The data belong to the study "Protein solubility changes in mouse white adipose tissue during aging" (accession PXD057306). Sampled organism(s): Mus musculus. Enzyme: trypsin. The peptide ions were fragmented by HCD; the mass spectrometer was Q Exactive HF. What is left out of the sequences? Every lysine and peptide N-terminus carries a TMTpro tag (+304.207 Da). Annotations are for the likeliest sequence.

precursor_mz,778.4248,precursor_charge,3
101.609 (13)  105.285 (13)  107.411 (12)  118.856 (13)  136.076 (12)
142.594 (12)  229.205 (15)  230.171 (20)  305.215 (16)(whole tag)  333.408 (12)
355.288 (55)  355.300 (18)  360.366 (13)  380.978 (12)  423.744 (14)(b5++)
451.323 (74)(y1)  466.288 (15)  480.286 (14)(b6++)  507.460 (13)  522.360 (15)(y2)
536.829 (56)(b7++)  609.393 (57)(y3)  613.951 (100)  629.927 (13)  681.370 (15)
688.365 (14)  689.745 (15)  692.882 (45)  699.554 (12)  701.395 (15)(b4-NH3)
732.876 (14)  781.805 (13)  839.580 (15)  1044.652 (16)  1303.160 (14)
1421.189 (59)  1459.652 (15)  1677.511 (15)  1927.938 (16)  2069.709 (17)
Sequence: RGEAQLLM[Oxidation]NDFESAK (90%)
Modifications: oxidation on M8
Elemental formula: C88[13C]14H167N23[15N]4O32S
Theoretical neutral mass: 2332.2342 Da
Share of listed intensity explained: 28%
Bonds covered: 6 of 14
Protein's organism: Mus musculus
Neutral mass: 2332.253 Da
Order not shown by the fragments: R1-Q5, M8-E12